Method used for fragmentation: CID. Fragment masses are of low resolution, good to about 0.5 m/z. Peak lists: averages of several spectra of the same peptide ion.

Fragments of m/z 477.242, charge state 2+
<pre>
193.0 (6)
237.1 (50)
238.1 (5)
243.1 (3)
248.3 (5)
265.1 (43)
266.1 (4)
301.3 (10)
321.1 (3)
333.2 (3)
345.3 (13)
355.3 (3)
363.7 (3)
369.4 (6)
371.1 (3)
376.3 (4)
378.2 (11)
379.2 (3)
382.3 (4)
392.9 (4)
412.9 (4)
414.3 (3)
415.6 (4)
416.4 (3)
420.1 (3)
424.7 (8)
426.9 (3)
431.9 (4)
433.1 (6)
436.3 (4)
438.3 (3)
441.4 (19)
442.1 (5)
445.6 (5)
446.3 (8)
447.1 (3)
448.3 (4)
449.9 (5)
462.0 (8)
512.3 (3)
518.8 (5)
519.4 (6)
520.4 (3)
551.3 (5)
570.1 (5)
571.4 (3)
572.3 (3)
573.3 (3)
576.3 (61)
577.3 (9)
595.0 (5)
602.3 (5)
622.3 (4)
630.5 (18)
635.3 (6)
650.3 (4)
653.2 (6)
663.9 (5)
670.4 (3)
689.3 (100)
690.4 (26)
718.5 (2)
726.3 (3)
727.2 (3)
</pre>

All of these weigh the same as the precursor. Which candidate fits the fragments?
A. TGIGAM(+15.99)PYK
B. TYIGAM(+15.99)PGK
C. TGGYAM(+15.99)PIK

TYIGAM(+15.99)PGK, listed as B.

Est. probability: 0.99
Matched peaks: 689.3 y7 | 576.3 y6 | 237.1 a2 | 265.1 b2 | 690.4 y7+i | 345.3 y7(2+) | 378.2 b3 | 301.3 y3 | 577.3 y6+i | 635.3 b6-18 | 653.2 b6 | 448.3 y4 | 379.2 b3+i